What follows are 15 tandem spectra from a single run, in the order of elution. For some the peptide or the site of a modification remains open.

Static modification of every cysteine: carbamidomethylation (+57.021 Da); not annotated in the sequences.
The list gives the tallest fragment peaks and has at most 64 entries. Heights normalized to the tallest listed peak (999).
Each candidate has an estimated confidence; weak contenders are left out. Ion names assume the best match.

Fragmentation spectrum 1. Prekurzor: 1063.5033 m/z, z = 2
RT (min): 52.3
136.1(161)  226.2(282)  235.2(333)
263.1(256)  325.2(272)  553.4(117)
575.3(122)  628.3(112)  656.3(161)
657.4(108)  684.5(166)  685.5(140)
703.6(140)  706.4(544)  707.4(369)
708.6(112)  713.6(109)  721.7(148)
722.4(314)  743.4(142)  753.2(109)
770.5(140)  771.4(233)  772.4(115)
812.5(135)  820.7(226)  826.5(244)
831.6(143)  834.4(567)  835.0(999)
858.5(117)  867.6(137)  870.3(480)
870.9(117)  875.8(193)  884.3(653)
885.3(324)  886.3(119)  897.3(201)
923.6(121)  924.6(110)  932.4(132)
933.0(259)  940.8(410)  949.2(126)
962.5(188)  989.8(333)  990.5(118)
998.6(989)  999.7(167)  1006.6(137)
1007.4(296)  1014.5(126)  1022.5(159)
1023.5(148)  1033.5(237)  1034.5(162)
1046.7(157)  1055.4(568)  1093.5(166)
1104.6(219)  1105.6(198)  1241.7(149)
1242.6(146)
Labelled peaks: none
Proposed sequence: unidentified

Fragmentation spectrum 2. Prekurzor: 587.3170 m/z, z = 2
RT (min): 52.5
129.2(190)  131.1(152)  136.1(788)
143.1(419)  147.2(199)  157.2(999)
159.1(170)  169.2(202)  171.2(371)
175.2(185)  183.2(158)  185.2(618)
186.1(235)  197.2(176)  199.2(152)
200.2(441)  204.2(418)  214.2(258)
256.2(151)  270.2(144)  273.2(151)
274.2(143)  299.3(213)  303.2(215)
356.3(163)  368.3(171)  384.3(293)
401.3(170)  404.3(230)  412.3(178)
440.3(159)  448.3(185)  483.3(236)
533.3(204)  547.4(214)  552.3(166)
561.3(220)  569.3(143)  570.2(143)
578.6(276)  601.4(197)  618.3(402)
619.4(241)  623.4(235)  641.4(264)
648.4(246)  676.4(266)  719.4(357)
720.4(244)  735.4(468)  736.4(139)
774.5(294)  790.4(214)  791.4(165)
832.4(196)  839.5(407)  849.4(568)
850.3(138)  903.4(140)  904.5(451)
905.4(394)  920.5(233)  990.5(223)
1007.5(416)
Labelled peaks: 147.2 = y1 +K, 561.3 = y4 +PW[+31.9898]V, 618.3 = y5 +G, 719.4 = y6 +T, 790.4 = y7 +A, 904.5 = y8 +N, 171.2 = b2 +GL, 270.2 = b3 +V, 384.3 = b4 +N, 129.2 = y1-H2O, 601.4 = y5-NH3, 143.1 = a2, 356.3 = a4, 578.6 = precursor-H2O 2+
Proposed sequence: GLVNATGPW[+31.9898]VK (confidence 85%); else something else (confidence 15%)
PTMs: dioxidation on W9 | Formula: C53H84N14O16 | Theoretical neutral mass: 1172.6190 Da | Precursor mass error: +0.4 ppm

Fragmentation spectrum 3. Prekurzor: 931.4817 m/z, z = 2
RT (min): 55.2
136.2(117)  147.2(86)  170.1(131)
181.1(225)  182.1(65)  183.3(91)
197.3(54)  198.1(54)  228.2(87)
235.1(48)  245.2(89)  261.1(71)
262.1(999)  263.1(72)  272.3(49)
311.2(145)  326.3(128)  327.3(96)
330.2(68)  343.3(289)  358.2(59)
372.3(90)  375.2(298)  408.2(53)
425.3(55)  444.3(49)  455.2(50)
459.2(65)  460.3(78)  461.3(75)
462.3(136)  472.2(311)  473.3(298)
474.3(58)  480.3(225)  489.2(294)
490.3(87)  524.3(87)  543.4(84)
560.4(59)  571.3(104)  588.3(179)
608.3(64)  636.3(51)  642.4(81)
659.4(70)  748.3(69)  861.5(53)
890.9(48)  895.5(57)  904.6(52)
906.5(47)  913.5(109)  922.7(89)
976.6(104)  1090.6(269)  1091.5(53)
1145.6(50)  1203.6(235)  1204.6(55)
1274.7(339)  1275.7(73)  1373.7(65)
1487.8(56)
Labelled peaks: 147.2 = y1 +K, 343.3 = y3 +PV, 480.3 = y4 +H, 608.3 = y5 +Q, 976.6 = y9, 1090.6 = y10 +N, 1203.6 = y11 +L, 1274.7 = y12 +A, 1373.7 = y13 +V, 1487.8 = y14 +N, 262.1 = b2 +NM[+15.9949], 375.2 = b3 +I, 489.2 = b4 +N, 588.3 = b5 +V, 659.4 = b6 +A, 228.2 = y2-H2O, 326.3 = y3-NH3, 462.3 = y4-H2O, 861.5 = y8-H2O, 245.2 = b2-NH3, 358.2 = b3-NH3, 472.2 = b4-NH3, 571.3 = b5-NH3, 642.4 = b6-NH3, 560.4 = a5, 922.7 = precursor-H2O 2+, 490.3 = b4 isotope, 1091.5 = y10 isotope, 1204.6 = y11 isotope, 1275.7 = y12 isotope
Proposed sequence: NM[+15.9949]INVALNN[-17.0265]GTLQHPVK (confidence 40%); else NM[+15.9949]INVALN[-17.0265]NGTLQHPVK (confidence 20%); else NM[+15.9949]INVALNNGTLQ[-17.0265]HPVK (confidence 5%); else something else (confidence 35%)

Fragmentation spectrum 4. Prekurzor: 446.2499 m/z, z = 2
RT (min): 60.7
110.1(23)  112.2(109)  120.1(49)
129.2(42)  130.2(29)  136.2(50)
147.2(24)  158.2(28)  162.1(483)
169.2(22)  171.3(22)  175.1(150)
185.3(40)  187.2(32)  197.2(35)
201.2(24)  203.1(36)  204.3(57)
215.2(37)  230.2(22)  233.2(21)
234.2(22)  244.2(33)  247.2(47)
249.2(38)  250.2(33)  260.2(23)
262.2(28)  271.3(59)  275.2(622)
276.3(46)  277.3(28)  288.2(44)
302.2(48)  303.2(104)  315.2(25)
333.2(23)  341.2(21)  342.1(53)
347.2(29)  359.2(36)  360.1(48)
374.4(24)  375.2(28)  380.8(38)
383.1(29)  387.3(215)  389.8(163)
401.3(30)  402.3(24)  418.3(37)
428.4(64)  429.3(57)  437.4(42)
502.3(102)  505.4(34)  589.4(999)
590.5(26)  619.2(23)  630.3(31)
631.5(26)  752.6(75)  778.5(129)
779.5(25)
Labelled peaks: 175.1 = y1 +R, 288.2 = y2 +L, 387.3 = y3 +V, 502.3 = y4 +D, 589.4 = y5 +S, 303.2 = b2 +[+26.0157]-IY, 505.4 = b4 +SD, 158.2 = y1-NH3, 112.2 = a1, 275.2 = a2, 590.5 = y5 isotope
Proposed sequence: [+26.0157]-IYSDVLR (confidence 85%); else something else (confidence 15%)
PTMs: an acetaldehyde adduct on the N-terminus | Theoretical neutral mass: 890.4862 Da | Precursor mass error: -1.0 ppm

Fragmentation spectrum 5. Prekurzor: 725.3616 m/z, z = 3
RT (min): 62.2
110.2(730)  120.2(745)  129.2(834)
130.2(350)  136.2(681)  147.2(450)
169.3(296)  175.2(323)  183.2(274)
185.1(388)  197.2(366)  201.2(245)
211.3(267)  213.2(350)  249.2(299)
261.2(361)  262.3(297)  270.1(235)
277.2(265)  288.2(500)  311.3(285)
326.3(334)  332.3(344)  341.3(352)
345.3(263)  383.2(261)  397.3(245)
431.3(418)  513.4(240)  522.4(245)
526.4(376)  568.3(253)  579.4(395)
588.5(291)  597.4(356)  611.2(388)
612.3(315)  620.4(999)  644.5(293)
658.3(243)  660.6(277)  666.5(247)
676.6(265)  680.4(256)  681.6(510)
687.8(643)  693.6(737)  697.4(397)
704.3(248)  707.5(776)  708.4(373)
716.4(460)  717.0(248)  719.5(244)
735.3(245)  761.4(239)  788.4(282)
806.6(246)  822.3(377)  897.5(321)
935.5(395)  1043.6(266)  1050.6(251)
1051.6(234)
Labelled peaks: 147.2 = y1 +K, 261.2 = y2 +N, 332.3 = y3 +A, 431.3 = y4 +V, 681.6 = y6 +HI, 341.3 = y6 2+, 1043.6 = y9 +NTM[+15.9949], 522.4 = y9 2+, 620.4 = y11 2+ +PV, 687.8 = y19 3+, 211.3 = b2 +LP, 326.3 = b3 +N[+0.9840], 383.2 = b4 +G, 568.3 = b6 +AN, 788.4 = b8 +YG, 935.5 = b9 +F, 129.2 = y1-H2O, 526.4 = y5-H2O, 183.2 = a2, 719.5 = precursor-H2O 3+, 110.2 = H immonium, 120.2 = F immonium, 136.2 = Y immonium
Proposed sequence: LPN[+0.9840]GANYGFPVNTM[+15.9949]HIVANK (confidence 95%)
PTMs: deamidation on N3 and oxidation on M14 | Formula: C97H148N26O29S | Theoretical neutral mass: 2173.0626 Da | Precursor mass error: +0.2 ppm

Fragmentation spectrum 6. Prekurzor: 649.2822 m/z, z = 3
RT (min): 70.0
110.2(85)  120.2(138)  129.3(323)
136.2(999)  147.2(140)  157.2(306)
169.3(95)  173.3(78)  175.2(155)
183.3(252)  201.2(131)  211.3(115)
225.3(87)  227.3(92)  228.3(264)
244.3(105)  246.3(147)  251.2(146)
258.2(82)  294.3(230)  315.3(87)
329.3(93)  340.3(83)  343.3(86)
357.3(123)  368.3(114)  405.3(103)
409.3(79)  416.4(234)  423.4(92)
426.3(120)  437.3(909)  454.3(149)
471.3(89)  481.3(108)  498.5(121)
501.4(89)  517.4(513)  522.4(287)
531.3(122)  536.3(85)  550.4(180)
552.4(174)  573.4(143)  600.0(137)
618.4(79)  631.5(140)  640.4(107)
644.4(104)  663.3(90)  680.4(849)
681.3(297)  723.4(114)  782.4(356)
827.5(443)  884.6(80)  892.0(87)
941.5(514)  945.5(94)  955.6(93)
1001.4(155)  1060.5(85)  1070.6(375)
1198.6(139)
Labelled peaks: 147.2 = y1 +K, 294.3 = y2 +F, 423.4 = y3 +E, 552.4 = y4 +E, 681.3 = y5 +E, 782.4 = y6 +T, 945.5 = y7 +Y, 1060.5 = y8 +D, 644.4 = b5, 1001.4 = b8 +LED, 501.4 = b8 2+, 129.3 = y1-H2O, 663.3 = y5-H2O, 110.2 = H immonium, 120.2 = F immonium, 136.2 = Y immonium
Proposed sequence: YDN[+0.9840]HLLEDYTEEEFK (confidence 95%)
PTMs: deamidation on N3 | Formula: C87H120N18O33 | Theoretical neutral mass: 1944.8265 Da | Precursor mass error: -0.9 ppm

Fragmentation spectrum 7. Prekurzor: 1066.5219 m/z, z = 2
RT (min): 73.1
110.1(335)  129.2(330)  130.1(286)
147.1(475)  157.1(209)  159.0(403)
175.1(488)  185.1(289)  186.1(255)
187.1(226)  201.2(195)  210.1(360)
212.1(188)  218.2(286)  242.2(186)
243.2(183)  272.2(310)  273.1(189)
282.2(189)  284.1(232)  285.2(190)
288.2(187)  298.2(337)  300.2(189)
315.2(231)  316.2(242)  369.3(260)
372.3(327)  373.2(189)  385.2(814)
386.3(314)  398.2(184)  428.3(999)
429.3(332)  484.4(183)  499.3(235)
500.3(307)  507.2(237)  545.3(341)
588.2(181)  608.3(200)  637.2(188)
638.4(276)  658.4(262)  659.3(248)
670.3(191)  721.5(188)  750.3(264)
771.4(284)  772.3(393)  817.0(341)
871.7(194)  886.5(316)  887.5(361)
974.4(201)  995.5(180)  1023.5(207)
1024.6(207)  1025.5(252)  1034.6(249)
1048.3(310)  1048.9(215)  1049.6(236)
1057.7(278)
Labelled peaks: 175.1 = y1 +R, 272.2 = y2 +P, 385.2 = y3 +L, 500.3 = y4 +D, 658.4 = y6 +SA, 771.4 = y7 +I, 886.5 = y8 +D, 1023.5 = y9 +H, 186.1 = b2 +AN, 372.3 = b3 +W, 637.2 = b5 +QH, 750.3 = b6 +I, 157.1 = y1-H2O, 110.1 = H immonium, 159.0 = W immonium
Proposed sequence: ANWQHIDELHDISADLPR isolated at M+2 (confidence 98%)
PTMs: none | Formula: C93H140N28O30 | Theoretical neutral mass: 2129.0290 Da

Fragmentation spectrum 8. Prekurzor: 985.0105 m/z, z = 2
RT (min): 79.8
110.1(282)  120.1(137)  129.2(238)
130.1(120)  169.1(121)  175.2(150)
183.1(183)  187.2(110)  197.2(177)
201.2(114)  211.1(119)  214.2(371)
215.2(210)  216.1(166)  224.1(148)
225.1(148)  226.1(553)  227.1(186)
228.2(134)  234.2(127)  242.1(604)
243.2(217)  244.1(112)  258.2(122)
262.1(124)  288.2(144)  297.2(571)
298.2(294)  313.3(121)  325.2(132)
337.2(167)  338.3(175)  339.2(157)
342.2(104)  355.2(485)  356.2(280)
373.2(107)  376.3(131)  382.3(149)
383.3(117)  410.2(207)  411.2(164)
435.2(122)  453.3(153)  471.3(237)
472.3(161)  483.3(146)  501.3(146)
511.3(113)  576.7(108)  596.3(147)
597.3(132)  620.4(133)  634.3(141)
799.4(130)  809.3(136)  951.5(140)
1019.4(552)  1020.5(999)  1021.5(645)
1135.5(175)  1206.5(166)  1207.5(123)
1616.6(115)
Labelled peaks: 175.2 = y1 +R, 809.3 = y6, 1019.4 = y8 +PL, 242.1 = b2 +QL, 355.2 = b3 +L, 376.3 = y2-NH3, 224.1 = b2-H2O, 225.1 = b2-NH3, 337.2 = b3-H2O, 338.3 = b3-NH3, 435.2 = b4-NH3, 634.3 = b6-NH3, 214.2 = a2
Proposed sequence: QLLPQAIADPLNSQSW[+31.9898]R (confidence 40%); else something else (confidence 60%)

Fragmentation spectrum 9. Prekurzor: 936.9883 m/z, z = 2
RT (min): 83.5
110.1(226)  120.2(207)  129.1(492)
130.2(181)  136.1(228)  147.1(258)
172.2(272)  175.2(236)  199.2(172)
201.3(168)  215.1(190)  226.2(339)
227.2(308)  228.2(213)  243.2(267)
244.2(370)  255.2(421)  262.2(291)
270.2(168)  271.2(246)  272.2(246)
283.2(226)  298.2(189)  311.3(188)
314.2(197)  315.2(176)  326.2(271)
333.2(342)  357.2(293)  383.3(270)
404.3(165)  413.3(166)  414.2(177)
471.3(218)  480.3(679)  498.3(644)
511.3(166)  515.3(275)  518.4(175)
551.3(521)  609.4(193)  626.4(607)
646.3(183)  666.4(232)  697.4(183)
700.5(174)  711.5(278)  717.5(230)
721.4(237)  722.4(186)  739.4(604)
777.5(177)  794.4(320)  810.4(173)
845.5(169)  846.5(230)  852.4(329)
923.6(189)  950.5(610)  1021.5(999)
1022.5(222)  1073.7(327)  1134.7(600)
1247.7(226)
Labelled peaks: 147.1 = y1 +K, 262.2 = y2 +D, 333.2 = y3 +A, 480.3 = y4 +F, 551.3 = y5 +A, 666.4 = y6 +D, 794.4 = y7 +Q, 950.5 = y9 +GV, 1021.5 = y10 +A, 511.3 = y10 2+, 1134.7 = y11 +I, 1247.7 = y12 +L, 255.2 = b2 +[+26.0157]-LD, 383.3 = b3 +K, 498.3 = b4 +D, 626.4 = b5 +Q, 739.4 = b6 +L, 852.4 = b7 +I, 923.6 = b8 +A, 697.4 = b13 2+, 129.1 = y1-H2O, 244.2 = y2-H2O, 777.5 = y7-NH3, 609.4 = b5-NH3, 721.4 = b6-H2O, 711.5 = a6, 120.2 = F immonium, 1022.5 = y10 isotope
Proposed sequence: [+26.0157]-LDKDQLIAGVQDAFADK (confidence 90%)
PTMs: an acetaldehyde adduct on the N-terminus | Theoretical neutral mass: 1871.9629 Da | Precursor mass error: -0.5 ppm

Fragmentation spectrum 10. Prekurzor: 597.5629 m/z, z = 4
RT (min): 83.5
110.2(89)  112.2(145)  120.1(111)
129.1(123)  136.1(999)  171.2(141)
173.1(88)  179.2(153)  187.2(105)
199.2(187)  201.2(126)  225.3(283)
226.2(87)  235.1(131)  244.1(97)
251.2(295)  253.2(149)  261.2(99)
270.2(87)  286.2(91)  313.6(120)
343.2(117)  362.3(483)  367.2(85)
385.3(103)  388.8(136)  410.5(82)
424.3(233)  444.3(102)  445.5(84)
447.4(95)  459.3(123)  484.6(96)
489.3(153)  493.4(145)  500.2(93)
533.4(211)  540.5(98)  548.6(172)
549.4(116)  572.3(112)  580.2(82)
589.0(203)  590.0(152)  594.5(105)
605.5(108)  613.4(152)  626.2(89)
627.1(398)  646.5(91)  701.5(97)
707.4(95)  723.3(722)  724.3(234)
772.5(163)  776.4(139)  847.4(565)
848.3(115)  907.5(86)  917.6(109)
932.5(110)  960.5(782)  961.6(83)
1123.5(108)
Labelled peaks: 489.3 = y5, 626.2 = y6 +H, 447.4 = y9 2+ +AVP, 533.4 = y11 2+ +GD, 646.5 = y13 2+ +LL, 776.4 = y15 2+ +MQ, 253.2 = b2 +[+26.0157]-IL, 367.2 = b3 +N, 605.5 = b10 2+, 286.2 = y2-H2O, 343.2 = y3-H2O, 235.1 = b2-H2O, 225.3 = a2, 362.3 = b6 2+ or y7 2+, 723.3 = y7 or b6, 110.2 = H immonium
Proposed sequence: [+26.0157]-ILNKPMNMQLLGDAVPHAGGER (confidence 85%); else something else (confidence 15%)
PTMs: an acetaldehyde adduct on the N-terminus | Theoretical neutral mass: 2386.2250 Da | Precursor mass error: -1.0 ppm

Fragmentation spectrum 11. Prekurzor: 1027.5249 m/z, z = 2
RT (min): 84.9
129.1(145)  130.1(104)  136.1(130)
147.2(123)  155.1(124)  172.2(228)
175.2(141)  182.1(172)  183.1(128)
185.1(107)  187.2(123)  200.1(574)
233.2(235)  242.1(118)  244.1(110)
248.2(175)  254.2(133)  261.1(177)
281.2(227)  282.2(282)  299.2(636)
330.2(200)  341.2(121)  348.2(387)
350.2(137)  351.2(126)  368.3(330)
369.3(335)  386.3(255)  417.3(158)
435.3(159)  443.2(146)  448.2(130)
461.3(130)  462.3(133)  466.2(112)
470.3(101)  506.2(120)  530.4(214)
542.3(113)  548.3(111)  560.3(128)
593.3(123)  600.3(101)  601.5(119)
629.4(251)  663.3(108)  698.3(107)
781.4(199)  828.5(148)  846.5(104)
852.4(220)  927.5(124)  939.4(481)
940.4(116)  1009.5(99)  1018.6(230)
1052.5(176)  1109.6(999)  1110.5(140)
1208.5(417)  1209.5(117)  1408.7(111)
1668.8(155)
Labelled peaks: 147.2 = y1 +K, 248.2 = y2 +T, 462.3 = y4 +DV, 781.4 = y6 +TW[+31.9898], 852.4 = y7 +A, 939.4 = y8 +S, 1052.5 = y9 +L, 1109.6 = y10 +G, 1208.5 = y11 +V, 1408.7 = y13 +SI, 1668.8 = y15 +PY, 200.1 = b2 +QA, 299.2 = b3 +V, 386.3 = b4 +S, 846.5 = b8, 129.1 = y1-H2O, 330.2 = y3-NH3, 663.3 = y5-NH3, 182.1 = b2-H2O, 281.2 = b3-H2O, 282.2 = b3-NH3, 368.3 = b4-H2O, 369.3 = b4-NH3, 466.2 = b5-NH3, 629.4 = b6-NH3, 828.5 = b8-H2O, 927.5 = b9-H2O, 172.2 = a2, 1018.6 = precursor-H2O 2+, 136.1 = Y immonium, 940.4 = y8 isotope, 1110.5 = y10 isotope, 1209.5 = y11 isotope
Proposed sequence: QAVSPYSIVGLSATW[+31.9898]DVTK (confidence 90%)
PTMs: dioxidation on W15 | Formula: C92H144N22O31 | Theoretical neutral mass: 2053.0368 Da | Precursor mass error: -0.7 ppm

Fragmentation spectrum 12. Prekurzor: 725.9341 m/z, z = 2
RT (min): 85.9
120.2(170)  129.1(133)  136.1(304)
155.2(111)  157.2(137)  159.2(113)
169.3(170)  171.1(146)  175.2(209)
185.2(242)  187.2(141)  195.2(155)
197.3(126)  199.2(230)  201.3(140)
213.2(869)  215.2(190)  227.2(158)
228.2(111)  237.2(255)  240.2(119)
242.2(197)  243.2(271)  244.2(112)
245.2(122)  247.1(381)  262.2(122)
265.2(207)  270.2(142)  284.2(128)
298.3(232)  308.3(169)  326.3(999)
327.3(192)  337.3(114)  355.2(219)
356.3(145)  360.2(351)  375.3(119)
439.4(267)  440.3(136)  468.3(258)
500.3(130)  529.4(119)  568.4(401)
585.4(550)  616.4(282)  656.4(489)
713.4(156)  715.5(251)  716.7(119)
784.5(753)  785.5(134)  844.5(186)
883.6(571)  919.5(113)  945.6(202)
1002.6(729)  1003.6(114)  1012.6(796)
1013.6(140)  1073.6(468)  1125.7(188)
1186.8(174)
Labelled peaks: 175.2 = y1 +R, 262.2 = y2 +S, 375.3 = y3 +L, 585.4 = y5 +PI, 656.4 = y6 +A, 784.5 = y7 +Q, 883.6 = y8 +V, 1012.6 = y9 +E, 1125.7 = y10 +I, 213.2 = b2 +[+42.0106]-LG, 326.3 = b3 +L, 439.4 = b4 +I, 568.4 = b5 +E, 157.2 = y1-H2O, 245.2 = y2-NH3, 195.2 = b2-H2O, 308.3 = b3-H2O, 945.6 = b9-H2O, 185.2 = a2, 298.3 = a3, 785.5 = y7 isotope, 1013.6 = y9 isotope
Proposed sequence: [+42.0106]-LGLIEVQAPILSR (confidence 80%); else something else (confidence 20%)

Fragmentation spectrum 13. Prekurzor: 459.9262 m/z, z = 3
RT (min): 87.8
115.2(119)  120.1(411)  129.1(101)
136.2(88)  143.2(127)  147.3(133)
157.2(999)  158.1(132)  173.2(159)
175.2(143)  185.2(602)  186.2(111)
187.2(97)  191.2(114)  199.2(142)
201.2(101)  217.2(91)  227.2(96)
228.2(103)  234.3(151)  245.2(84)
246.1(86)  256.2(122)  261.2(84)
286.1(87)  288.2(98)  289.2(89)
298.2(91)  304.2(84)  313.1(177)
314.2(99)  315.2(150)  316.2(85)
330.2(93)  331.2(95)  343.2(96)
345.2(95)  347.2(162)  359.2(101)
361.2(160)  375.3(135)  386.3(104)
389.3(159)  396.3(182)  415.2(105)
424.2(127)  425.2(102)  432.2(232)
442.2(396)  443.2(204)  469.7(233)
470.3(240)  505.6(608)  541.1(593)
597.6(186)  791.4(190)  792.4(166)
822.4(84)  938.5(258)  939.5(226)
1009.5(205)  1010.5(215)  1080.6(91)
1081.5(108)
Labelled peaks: 147.3 = y1 +K, 791.4 = y6, 396.3 = y6 2+, 938.5 = y7 +F, 469.7 = y7 2+, 1009.5 = y8 +A, 505.6 = y8 2+, 1080.6 = y9 +A, 541.1 = y9 2+, 597.6 = y10 2+ +L, 185.2 = b2 +AL, 298.2 = b3 +L, 129.1 = y1-H2O, 432.2 = y3-H2O, 157.2 = a2, 120.1 = F immonium
Proposed sequence: ALLAAFD[-18.0106]FPFRK (confidence 80%); else something else (confidence 20%)

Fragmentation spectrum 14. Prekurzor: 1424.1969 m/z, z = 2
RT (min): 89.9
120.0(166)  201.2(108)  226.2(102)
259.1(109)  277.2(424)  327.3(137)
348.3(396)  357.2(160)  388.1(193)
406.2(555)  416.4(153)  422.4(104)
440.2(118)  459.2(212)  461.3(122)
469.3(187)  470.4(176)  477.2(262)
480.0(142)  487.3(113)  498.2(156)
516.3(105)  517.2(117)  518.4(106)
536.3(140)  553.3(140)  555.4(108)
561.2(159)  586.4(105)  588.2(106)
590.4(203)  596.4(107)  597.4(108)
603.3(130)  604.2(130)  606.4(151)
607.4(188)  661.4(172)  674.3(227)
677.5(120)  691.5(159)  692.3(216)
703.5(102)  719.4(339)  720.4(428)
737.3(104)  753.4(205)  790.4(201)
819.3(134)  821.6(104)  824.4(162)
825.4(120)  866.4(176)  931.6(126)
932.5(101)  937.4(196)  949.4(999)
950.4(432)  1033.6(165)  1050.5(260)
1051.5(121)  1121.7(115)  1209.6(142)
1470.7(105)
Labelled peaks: 949.4 = y8, 1050.5 = y9 +T, 1470.7 = y13, 277.2 = b2 +FE, 406.2 = b3 +E, 553.3 = b4 +F, 866.4 = b7 +EAL, 937.4 = b8 +A, 388.1 = b3-H2O, 259.1 = b2-H2O or y2-NH3, 950.4 = y8 isotope, 1051.5 = y9 isotope
Proposed sequence: FEEFEALAPQTIYVSATPGNYELEK isolated at M+1 (confidence 90%)
PTMs: none | Formula: C131H192N28O43 | Theoretical neutral mass: 2845.3698 Da

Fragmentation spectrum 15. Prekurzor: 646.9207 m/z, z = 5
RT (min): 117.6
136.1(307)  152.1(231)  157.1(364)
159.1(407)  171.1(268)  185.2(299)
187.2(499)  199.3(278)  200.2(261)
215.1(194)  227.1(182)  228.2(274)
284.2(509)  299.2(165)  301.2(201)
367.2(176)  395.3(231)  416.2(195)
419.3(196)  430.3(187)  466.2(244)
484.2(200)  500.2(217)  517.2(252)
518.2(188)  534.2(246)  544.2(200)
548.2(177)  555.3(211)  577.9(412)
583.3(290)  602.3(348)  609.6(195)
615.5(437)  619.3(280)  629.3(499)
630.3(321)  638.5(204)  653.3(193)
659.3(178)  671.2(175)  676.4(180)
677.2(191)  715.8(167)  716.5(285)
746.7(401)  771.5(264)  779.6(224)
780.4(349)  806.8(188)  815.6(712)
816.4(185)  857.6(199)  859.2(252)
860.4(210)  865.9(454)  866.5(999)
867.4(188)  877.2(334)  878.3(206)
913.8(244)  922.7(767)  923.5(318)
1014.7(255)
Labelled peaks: 284.2 = y2 +HK, 484.2 = y4 +AE, 659.3 = y11 2+, 815.6 = y14 2+ +AQI, 865.9 = y15 2+ +T, 577.9 = y15 3+, 922.7 = y16 2+ +L, 615.5 = y16 3+, 653.3 = y17 3+ +L, 187.2 = b2 +DA, 301.2 = b3 +N, 416.2 = b4 +D, 517.2 = b5 +T, 877.2 = b9, 466.2 = y4-H2O, 500.2 = b5-NH3, 859.2 = b9-H2O, 159.1 = a2, 602.3 = y10 2+ or b12 2+, 1014.7 = y18 2+ or b20 2+, 878.3 = b9 isotope
Proposed sequence: DANDTGSTDVQVALLTAQINHLQGHFAEHK (confidence 90%)
PTMs: none | Formula: C138H216N42O48 | Theoretical neutral mass: 3229.5752 Da | Precursor mass error: -2.5 ppm

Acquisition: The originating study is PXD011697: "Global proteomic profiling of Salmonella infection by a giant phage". Digestion enzyme: trypsin. Spectrometer: Orbitrap Fusion Lumos. Fragment masses are of low resolution, good to about 0.5 m/z.